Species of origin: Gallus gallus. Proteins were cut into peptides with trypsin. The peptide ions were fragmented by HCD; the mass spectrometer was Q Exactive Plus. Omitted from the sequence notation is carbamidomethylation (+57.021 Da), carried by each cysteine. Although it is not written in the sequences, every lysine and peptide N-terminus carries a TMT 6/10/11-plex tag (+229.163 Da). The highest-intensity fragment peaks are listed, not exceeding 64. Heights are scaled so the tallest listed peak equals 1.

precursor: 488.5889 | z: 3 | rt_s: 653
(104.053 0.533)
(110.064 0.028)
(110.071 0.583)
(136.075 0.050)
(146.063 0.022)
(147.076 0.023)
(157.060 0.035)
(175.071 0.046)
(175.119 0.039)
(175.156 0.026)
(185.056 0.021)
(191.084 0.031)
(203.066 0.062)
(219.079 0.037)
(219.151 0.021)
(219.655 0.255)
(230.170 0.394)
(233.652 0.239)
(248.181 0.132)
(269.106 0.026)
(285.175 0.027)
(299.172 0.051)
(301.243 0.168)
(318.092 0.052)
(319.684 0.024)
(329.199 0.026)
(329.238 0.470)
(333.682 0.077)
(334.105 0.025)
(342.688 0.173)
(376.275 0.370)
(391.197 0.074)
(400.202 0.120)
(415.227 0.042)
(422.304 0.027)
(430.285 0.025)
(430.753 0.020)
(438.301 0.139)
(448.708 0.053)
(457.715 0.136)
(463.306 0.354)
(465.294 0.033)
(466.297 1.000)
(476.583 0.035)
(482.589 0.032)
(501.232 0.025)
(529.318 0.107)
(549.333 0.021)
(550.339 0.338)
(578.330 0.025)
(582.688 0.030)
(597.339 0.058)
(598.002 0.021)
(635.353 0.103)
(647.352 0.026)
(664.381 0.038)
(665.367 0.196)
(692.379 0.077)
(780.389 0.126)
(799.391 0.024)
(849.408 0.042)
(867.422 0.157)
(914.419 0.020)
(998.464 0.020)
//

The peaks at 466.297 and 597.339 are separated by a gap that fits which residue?
They sit 131.042 apart, and that matches methionine (M) (residue mass 131.040).

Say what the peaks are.
376.275 is y1 | 463.306 is y2 | 550.339 is y3 | 665.367 is y4 | 780.389 is y5 | 867.422 is y6 | 998.464 is y7 | 329.238 is b1 | 466.297 is b2 | 233.652 is b2^2+ | 597.339 is b3 | 299.172 is b3^2+ | 342.688 is b4^2+ | 799.391 is b5 | 400.202 is b5^2+ | 914.419 is b6 | 457.715 is b6^2+ | 501.232 is b7^2+ | 647.352 is y4-H2O | 849.408 is y6-H2O | 333.682 is b4-H2O^2+ | 391.197 is b5-H2O^2+ | 448.708 is b6-H2O^2+ | 301.243 is a1 | 438.301 is a2 | 482.589 is prec-H2O^3+ | 147.076 is SS-CO internal | 157.060 is SS-H2O internal | 175.071 is SS internal | 185.056 is SD-H2O internal | 191.084 is MS-CO internal | 203.066 is SD internal | 219.079 is MS internal | 269.106 is HM internal | 318.092 is SDD internal | 334.105 is MSD internal | 104.053 is imm M | 110.071 is imm H | 230.170 is intact tag

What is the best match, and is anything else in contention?
VHMSDDSSK
ID confidence: 0.99

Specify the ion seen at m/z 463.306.
m/z 463.306 is labelled y2, which refers to the last 2 residues (SK), charge 1+.

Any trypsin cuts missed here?
It has none.

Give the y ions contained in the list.
y1, y2, y3, y4, y5, y6 and y7.